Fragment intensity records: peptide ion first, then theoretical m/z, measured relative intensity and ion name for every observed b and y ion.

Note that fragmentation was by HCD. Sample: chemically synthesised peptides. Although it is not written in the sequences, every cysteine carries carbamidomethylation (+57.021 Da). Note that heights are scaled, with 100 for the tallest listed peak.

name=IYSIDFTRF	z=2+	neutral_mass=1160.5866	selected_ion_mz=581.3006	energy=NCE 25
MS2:
166.0863; 2 [y1]
277.1547; 24 [b2]
364.1867; 9 [b3]
423.2350; 3 [y3]
498.7611; 2 [b8^2]
524.7585; 4 [y8^2]
570.3035; 8 [y4]
685.3304; 25 [y5]
798.4145; 13 [y6]
885.4465; 100 [y7]
1048.5098; 19 [y8]

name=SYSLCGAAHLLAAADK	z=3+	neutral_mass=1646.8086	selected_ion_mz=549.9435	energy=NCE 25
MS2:
147.1128; 3 [y1]
251.1026; 21 [b2]
262.1397; 2 [y2]
333.1768; 2 [y3]
338.1347; 9 [b3]
404.2140; 2 [y4]
475.2511; 3 [y5]
519.2905; 12 [y11^2]
588.3351; 3 [y6]
599.3058; 61 [y12^2]
655.8479; 20 [y13^2]
699.3639; 100 [y14^2]
701.4192; 3 [y7]
780.8956; 1 [y15^2]
838.4781; 3 [y8]
909.5153; 2 [y9]
980.5524; 1 [y10]
1037.5739; 3 [y11]
1197.6045; 1 [y12]

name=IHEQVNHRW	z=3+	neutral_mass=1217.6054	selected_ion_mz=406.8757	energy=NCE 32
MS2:
205.0972; 24 [y1]
249.6322; 30 [y3^2]
251.1503; 64 [b2]
356.1879; 8 [y5^2]
361.1983; 36 [y2]
380.1928; 23 [b3]
420.2172; 8 [y6^2]
484.7385; 20 [y7^2]
498.2572; 71 [y3]
508.2514; 34 [b4]
553.2679; 62 [y8^2]
607.3198; 8 [b5]
612.3001; 100 [y4]
711.3685; 39 [y5]
839.4271; 47 [y6]
968.4697; 32 [y7]

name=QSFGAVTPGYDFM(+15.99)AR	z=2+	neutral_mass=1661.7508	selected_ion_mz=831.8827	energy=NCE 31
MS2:
175.1190; 7 [y1]
216.0979; 13 [b2]
363.1663; 15 [b3]
420.1878; 2 [b4]
486.7158; 12 [y8^2]
491.2249; 9 [b5]
537.2397; 5 [y9^2]
540.2599; 11 [y4]
590.2933; 5 [b6]
655.2868; 7 [y5]
691.3409; 3 [b7]
875.3716; 10 [y7]
972.4244; 100 [y8]
1073.4720; 55 [y9]
1172.5405; 21 [y10]
1243.5776; 2 [y11]
1300.5990; 12 [y12]
1447.6675; 6 [y13]

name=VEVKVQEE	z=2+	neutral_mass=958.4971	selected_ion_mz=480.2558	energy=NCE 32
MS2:
148.0604; 40 [y1]
229.1183; 92 [b2]
277.1030; 10 [y2]
316.6661; 3 [y5^2]
328.1867; 11 [b3]
405.1616; 19 [y3]
456.2816; 31 [b4]
504.2300; 13 [y4]
555.3501; 5 [b5]
632.3250; 45 [y5]
683.4086; 17 [b6]
731.3934; 100 [y6]
812.4512; 4 [b7]
860.4360; 53 [y7]

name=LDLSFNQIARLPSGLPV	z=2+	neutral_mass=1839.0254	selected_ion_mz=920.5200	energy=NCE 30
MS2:
215.1390; 100 [y2]
229.1183; 4 [b2]
328.2231; 2 [y3]
342.2024; 3 [b3]
429.2344; 2 [b4]
569.3293; 7 [y6]
579.8170; 4 [b10^2]
636.3589; 1 [b11^2]
682.4134; 2 [y7]
690.3457; 1 [b6]
756.9121; 3 [b14^2]
813.4541; 2 [b15^2]
818.4043; 3 [b7]
838.5145; 6 [y8]
909.5516; 12 [y9]
931.4883; 1 [b8]
1022.6357; 7 [y10]
1150.6942; 4 [y11]
1158.6266; 6 [b10]
1264.7372; 7 [y12]
1271.7107; 10 [b11]
1411.8057; 2 [y13]
1498.8376; 1 [y14]
1512.8169; 4 [b14]
1625.9010; 14 [b15]

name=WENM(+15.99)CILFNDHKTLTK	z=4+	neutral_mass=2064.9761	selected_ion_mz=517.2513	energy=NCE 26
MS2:
147.1128; 2 [y1]
248.1605; 2 [y2]
316.1292; 2 [b2]
364.2267; 4 [y6^2]
368.5330; 1 [y9^3]
406.2277; 5 [y10^3]
430.1721; 3 [b3]
462.2922; 2 [y4]
478.7616; 7 [y8^2]
552.2958; 42 [y9^2]
577.2075; 7 [b4]
584.2920; 1 [y14^3]
590.3872; 2 [y5]
608.8379; 100 [y10^2]
665.3799; 10 [y11^2]
727.4461; 4 [y6]
737.2382; 21 [b5]
745.3952; 3 [y12^2]
842.4730; 2 [y7]
850.3222; 5 [b6]
956.5160; 3 [y8]

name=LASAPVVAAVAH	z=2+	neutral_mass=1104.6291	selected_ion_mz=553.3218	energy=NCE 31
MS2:
156.0768; 45 [y1]
185.1284; 47 [b2]
227.1139; 15 [y2]
272.1605; 33 [b3]
326.1823; 11 [y3]
343.1976; 8 [b4]
382.2267; 76 [y8^2]
397.2194; 10 [y4]
417.7452; 7 [y9^2]
468.2565; 19 [y5]
567.3250; 24 [y6]
666.3933; 8 [y7]
763.4461; 100 [y8]
834.4832; 10 [y9]
921.5153; 38 [y10]
992.5524; 8 [y11]

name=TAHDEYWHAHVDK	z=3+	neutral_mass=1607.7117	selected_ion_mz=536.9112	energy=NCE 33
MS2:
147.1128; 95 [y1]
173.0921; 45 [b2]
181.1077; 18 [y3^2]
249.6372; 3 [y4^2]
262.1397; 84 [y2]
285.1557; 11 [y5^2]
310.1510; 53 [b3]
353.6852; 53 [y6^2]
361.2082; 45 [y3]
425.1779; 18 [b4]
446.7249; 13 [y7^2]
498.2671; 58 [y4]
520.7147; 26 [b8^2]
528.2565; 21 [y8^2]
554.2205; 32 [b5]
556.2332; 11 [b9^2]
569.3042; 100 [y5]
592.7778; 13 [y9^2]
624.7627; 24 [b10^2]
650.2913; 71 [y10^2]
674.2969; 8 [b11^2]
706.3631; 58 [y6]
717.2839; 39 [b6]
718.8207; 79 [y11^2]
731.8104; 26 [b12^2]
754.3393; 5 [y12^2]
892.4424; 16 [y7]
903.3632; 16 [b7]
1040.4221; 8 [b8]
1055.5057; 8 [y8]
1111.4592; 11 [b9]
1184.5483; 5 [y9]
1299.5753; 8 [y10]